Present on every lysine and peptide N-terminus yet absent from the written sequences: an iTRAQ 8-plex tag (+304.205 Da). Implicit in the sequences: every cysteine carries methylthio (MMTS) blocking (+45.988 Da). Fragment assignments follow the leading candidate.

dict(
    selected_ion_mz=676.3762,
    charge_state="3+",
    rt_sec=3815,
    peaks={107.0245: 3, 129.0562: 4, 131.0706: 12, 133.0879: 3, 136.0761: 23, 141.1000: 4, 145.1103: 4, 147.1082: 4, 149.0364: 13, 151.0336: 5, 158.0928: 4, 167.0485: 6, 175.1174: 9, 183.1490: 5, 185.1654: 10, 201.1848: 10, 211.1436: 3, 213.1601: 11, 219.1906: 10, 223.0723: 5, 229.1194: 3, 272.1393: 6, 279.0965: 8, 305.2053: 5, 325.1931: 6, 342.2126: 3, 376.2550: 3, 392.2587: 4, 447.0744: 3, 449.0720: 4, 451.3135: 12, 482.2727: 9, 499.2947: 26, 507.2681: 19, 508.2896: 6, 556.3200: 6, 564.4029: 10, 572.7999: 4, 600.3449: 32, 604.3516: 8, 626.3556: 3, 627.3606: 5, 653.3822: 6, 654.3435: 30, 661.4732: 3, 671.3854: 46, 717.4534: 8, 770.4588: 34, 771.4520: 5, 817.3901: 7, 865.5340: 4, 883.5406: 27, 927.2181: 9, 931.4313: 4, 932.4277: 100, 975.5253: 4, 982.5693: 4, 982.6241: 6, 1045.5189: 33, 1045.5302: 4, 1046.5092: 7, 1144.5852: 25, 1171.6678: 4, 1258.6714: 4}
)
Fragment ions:
175.1174 y1+
499.2947 y4+
600.3449 y5+
671.3854 y6+
770.4588 y7+
883.5406 y8+
507.2681 b2+
654.3435 b3+
817.3901 b4+
932.4277 b5+
1045.5189 b6+
1144.5852 b7+
158.0928 y1-NH3+
272.1393 y2-NH3+
482.2727 y4-NH3+
653.3822 y6-H2O+
865.5340 y8-H2O+
626.3556 a3+
183.1490 internal-PL-CO
185.1654 internal-IV-CO
211.1436 internal-PL
213.1601 internal-IV
229.1194 internal-DI
279.0965 internal-YD
136.0761 imm Y
Putative IDs:
1. SDFYDIVLVATPLNR (0.99)
Mods: only the fixed ones; Mass error: +1.3 ppm; Cleavages seen: 11 of 14; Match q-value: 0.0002

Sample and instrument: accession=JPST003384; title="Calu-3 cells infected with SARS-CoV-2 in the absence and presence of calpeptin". Taxonomy: Homo sapiens. Sample conditions: strain: Calu-3; material: cells. Cleaved with trypsin. Data were collected on TripleTOF 5600.